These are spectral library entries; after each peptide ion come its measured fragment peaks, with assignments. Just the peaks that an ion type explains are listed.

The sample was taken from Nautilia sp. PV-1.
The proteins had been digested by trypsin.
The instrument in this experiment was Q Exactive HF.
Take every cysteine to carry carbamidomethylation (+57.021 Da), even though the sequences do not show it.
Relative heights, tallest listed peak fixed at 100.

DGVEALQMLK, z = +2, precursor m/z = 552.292
[102.055 7] <Imm-E> | [129.102 29] <y1-H2O> | [130.086 9] <y1-NH3> | [147.113 22] <y1> | [173.056 25] <b2> | [201.124 8] <internal-VE-CO> | [229.117 9] <internal-VE> | [242.149 18] <internal-LQ> | [244.128 8] <a3> | [260.197 9] <y2>
[272.124 23] <b3> | [313.187 18] <internal-ALQ> | [391.237 11] <y3> | [442.230 6] <internal-EALQ> | [501.286 7] <y4-H2O> | [519.296 8] <y4> | [632.380 27] <y5> | [703.415 46] <y6> | [814.448 8] <y7-H2O> | [832.458 100] <y7>
Estimated probability: 99%

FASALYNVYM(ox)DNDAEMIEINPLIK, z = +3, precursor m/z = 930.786
[120.081 18] <Imm-F> | [136.076 14] <Imm-Y> | [147.112 39] <y1> | [191.117 15] <a2> | [243.133 13] <internal-IE> | [260.195 13] <y2> | [325.186 13] <internal-INP> | [359.171 14] <b4-H2O> | [377.181 26] <b4> | [470.332 100] <y4>
[490.267 15] <b5> | [584.376 25] <y5> | [653.326 18] <b6> | [697.458 64] <y6> | [826.501 93] <y7> | [866.436 20] <b8> | [939.583 67] <y8> | [1070.623 46] <y9>
Estimated probability: 95%